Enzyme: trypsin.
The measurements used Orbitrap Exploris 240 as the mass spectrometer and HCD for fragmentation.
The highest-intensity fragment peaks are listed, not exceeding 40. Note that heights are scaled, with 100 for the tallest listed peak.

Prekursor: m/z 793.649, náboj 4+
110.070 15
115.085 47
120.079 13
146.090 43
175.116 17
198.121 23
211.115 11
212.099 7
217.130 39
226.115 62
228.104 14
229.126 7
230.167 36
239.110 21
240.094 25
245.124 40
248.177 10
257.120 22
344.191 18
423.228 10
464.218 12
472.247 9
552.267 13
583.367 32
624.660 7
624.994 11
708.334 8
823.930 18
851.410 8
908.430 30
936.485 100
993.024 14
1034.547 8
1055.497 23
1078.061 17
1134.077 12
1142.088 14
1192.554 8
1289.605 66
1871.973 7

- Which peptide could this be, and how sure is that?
  QQPQPFVQSM(+15.99)LPQK(+229.16)PHFGAVEETFR [99%]

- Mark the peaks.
  - 110.07: imm H
- 120.08: imm F
- 175.12: y1+
- 198.12: internal QP-CO
- 217.13: internal PF-CO
- 226.12: internal QP
- 229.13: a2+
- 230.17: whole tag
- 239.11: b2-H2O+
- 240.09: b2-NH3+
- 245.12: internal PF
- 257.12: b2+
- 344.19: internal PFV
- 423.23: y3+
- 464.22: b4-H2O+
- 472.25: internal QPFV
- 552.27: y4+
- 583.37: internal PQK(+229.16)
- 624.66: y14+++
- 624.99: y14+++ M+1
- 708.33: b6-H2O+
- 823.93: y12++
- 851.41: y7+
- 908.43: y8+
- 936.49: y14++
- 993.02: y15++
- 1055.50: y9+
- 1192.55: y10+
- 1289.61: y11+
- 1871.97: y14+